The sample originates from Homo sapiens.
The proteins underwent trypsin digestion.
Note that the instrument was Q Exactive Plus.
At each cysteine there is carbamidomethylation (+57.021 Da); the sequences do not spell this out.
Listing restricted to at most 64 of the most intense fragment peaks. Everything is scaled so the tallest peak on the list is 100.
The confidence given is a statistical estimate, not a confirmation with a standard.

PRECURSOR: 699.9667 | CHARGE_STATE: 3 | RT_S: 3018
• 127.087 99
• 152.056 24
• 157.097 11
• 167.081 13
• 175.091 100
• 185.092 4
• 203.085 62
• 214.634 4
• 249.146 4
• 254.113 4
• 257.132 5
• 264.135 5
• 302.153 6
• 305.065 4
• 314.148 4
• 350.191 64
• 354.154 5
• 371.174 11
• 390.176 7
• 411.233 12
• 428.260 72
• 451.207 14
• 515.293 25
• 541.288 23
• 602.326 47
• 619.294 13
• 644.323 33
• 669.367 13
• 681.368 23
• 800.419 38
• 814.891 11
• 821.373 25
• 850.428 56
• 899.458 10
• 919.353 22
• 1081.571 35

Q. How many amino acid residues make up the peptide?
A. Peptide length = 19 residues.

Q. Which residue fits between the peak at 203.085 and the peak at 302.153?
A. They sit 99.068 apart, and that matches valine (V) (residue mass 99.068).

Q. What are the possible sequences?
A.
- AMVS[+79.9663]PFHS[+79.9663]PPSTPSSPGVR (99%)

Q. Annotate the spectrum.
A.
157.097 GV internal
167.081 PS-18 internal
175.091 a2
185.092 PS internal
203.085 b2
214.634 y4^2
249.146 y5-18^2
302.153 b3
305.065 HS[+79.9663] internal
350.191 y7^2
371.174 b4-98
411.233 y4-17
428.260 y4
515.293 y5
541.288 y11^2
602.326 y6
644.323 y13-98^2
681.368 y7-18
800.419 y8
919.353 b8-98
1081.571 y11

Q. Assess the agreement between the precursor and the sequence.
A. -0.4 ppm, based on a calculated m/z of 699.9670.

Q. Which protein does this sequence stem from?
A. CapZ-interacting protein (RCSD1, Q6JBY9), residues 113 to 131.